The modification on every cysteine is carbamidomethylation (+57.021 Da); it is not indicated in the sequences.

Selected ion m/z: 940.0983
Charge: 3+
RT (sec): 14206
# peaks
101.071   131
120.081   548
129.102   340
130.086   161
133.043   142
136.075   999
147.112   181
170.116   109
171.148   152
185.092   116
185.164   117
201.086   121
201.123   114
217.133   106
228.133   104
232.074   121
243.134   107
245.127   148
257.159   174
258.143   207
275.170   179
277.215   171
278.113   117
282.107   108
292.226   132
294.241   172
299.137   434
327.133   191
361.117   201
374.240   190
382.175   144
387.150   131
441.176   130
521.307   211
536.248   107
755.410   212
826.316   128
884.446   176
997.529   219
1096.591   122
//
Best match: YYNPSDSPFYQCAEVLESFFVQK
P(correct): 90%
Modified residues: only the fixed ones
Elemental formula: C131H180N28O40S
Precursor mass error: +3.5 ppm
Intensity explained: 84%
Cleavages seen: 10 of 22
Taxon: Homo sapiens
Residues whose order the peaks leave open: P4-E14, S18-F19
Interpreted peaks: y1 (147.112), y2 (275.170), y3 (374.240), y4 (521.307), y6 (755.410), y7 (884.446), y8 (997.529), y9 (1096.591), b2 (327.133), b3 (441.176), y1-H2O (129.102), y1-NH3 (130.086), y2-H2O (257.159), y2-NH3 (258.143), a2 (299.137), int PS (185.092), int AE (201.086), int PF-CO (217.133), int VQ (228.133), int CA (232.074), int LE (243.134), int PF (245.127), int YN (278.113), int CAE (361.117), int SFF (382.175), int PSDS (387.150), int PFYQ (536.248), Q immonium (101.071), F immonium (120.081), C(cam) immonium (133.043), Y immonium (136.075)

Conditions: Organism of origin: Homo sapiens. Recorded for this sample: material: peripheral blood mononuclear cells; treatment: inflammatory stimulation; extract: nuclear proteins; method: Q Exactive LC-MS/MS. Digestion enzyme: trypsin. Which fragmentation method? HCD.